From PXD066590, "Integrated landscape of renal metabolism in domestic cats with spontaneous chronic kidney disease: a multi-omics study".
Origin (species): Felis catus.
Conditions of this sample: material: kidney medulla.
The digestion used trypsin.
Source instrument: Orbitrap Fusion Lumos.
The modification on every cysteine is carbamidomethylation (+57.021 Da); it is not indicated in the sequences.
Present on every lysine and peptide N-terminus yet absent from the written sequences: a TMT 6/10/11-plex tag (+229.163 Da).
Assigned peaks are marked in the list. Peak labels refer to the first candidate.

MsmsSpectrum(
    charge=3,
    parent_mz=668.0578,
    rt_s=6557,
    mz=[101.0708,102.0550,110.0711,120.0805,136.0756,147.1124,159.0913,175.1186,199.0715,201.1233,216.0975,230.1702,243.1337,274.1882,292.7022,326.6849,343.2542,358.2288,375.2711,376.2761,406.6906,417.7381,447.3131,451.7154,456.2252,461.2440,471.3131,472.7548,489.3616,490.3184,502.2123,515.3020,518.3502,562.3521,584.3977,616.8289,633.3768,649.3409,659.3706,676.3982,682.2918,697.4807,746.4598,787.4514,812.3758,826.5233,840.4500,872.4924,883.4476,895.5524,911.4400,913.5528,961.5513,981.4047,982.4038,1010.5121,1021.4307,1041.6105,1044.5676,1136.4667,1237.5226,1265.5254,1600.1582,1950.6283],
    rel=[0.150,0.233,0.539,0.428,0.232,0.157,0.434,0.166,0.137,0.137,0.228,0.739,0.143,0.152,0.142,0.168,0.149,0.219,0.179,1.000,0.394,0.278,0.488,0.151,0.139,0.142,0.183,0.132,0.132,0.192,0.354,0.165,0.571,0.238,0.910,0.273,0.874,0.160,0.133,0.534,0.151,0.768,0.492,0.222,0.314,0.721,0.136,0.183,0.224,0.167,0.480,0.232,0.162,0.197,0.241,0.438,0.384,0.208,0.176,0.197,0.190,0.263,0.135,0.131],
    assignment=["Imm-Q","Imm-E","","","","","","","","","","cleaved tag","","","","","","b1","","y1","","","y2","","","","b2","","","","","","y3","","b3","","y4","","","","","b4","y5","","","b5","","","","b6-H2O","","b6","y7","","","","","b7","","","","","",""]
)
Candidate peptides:
* QLLLESQSQLDAAK, confident
Theoretical neutral mass: 2001.1512 Da
Share of listed intensity explained: 43%
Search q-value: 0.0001
Measured neutral mass: 2001.152 Da
Residues whose order the peaks leave open: S8-Q9